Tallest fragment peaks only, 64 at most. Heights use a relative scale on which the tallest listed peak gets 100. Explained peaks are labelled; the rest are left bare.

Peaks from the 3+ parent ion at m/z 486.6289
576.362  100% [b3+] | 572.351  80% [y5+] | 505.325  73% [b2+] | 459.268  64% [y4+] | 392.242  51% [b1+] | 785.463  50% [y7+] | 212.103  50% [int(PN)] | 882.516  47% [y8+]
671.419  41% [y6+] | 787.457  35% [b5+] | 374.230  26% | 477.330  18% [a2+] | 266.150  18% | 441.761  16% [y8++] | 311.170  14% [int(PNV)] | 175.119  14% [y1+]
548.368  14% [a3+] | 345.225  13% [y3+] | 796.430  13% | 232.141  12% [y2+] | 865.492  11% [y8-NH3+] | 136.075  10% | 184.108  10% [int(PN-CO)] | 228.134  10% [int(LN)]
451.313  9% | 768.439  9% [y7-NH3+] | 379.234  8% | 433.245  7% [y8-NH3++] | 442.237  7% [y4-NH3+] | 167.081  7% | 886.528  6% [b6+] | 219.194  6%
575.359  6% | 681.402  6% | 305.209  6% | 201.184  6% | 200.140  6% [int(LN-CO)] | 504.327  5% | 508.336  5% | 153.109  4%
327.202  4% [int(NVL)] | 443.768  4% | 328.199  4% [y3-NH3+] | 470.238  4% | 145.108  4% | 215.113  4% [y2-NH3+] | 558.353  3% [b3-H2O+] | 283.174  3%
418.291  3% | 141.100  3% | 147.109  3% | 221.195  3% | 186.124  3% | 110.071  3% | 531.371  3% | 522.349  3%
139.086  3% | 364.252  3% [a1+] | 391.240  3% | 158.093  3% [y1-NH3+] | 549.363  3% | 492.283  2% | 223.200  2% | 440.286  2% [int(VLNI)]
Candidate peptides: {"[iTRAQ8plex]-SLAPNVLNIGR": "high, 99%"}
Elemental formula: C57[13C]7H112N19[15N]O18
Matched intensity: 81%
Bond coverage: 10 of 10
Protein: Tubulin/FtsZ GTPase domain-containing protein (PTTT1_LOCUS15111, A0A8J9S3Q6)
Measured neutral mass: 1456.865 Da
Residues whose order the peaks leave open: none

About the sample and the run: Taxonomy: Phaeodactylum tricornutum. Trypsin digestion, iTRAQ 8-plex labelling, fractionation, IMAC phosphopeptide enrichment for phospho runs, LC-MS/MS on LTQ Orbitrap Velos or Velos Pro. Peptides were produced with trypsin as the protease. Instrument | LTQ Orbitrap Velos.